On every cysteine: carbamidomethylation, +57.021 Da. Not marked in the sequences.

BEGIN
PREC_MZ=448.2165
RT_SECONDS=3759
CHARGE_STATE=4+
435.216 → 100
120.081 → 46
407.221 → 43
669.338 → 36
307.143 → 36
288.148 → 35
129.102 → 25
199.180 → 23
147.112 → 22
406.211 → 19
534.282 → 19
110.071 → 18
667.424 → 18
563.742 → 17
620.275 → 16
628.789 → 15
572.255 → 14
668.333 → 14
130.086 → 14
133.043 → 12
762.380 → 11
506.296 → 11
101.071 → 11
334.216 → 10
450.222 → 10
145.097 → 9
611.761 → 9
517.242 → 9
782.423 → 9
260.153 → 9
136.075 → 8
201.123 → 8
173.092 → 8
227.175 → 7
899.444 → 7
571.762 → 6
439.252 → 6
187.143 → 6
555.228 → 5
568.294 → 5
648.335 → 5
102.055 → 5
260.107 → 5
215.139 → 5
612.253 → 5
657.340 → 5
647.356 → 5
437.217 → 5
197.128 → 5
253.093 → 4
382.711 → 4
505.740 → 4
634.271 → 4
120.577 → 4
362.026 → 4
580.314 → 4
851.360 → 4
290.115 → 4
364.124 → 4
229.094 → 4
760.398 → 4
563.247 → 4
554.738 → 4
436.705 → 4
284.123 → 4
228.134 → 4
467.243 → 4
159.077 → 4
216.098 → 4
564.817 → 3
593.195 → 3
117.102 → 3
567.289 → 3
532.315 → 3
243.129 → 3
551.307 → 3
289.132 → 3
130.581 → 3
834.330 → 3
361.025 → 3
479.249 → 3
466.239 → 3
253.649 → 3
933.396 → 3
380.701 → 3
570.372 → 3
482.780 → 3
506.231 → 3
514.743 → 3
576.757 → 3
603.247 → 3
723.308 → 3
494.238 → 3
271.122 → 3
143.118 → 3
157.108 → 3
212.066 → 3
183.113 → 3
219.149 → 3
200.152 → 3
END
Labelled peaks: y1 (147.11); y2 (307.14); y3 (406.21); y5 (647.36); y7 (899.44); y7++ (450.22); y9++ (571.76); b2 (288.15); b3 (435.22); b4 (534.28); b5 (648.34); b6 (762.38); b8++ (514.74); b9++ (572.26); b10++ (628.79); y1-H2O (129.10); y1-NH3 (130.09); y2-H2O (289.13); y2-NH3 (290.12); y4-NH3 (517.24); b2-NH3 (271.12); b8-H2O++ (505.74); b8-NH3++ (506.23); b9-H2O++ (563.25); b9-NH3++ (563.74); b10-NH3++ (620.28); a2 (260.15); a3 (407.22); internal QV (228.13); internal NN (229.09); internal HD (253.09); internal VC (260.11); internal HDLQ (494.24); immonium Q (101.07); immonium E (102.06); immonium H (110.07); immonium F (120.08); immonium C(cam) (133.04)
Ranking:
#1 RMFVNNEHDLQVCK (0.99)
Modifications: only the fixed ones
Calculated monoisotopic mass: 1788.8400 Da
Precursor mass error: -1.7 ppm
Share of listed intensity explained: 62%
Backbone bonds with an ion: 12 of 13
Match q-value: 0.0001
Protein: AP2-associated protein kinase 1 (AAK1, Q2M2I8)
Position in protein: 75-88
Species: Homo sapiens

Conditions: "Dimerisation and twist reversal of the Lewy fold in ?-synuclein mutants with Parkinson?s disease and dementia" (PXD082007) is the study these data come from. The sample comes from Homo sapiens. Sample details: material: brain; extract: sarkosyl-insoluble fraction; method: label-free LC-MS/MS, Q Exactive Plus. The digestion used trypsin. For these spectra the fragmentation method was HCD.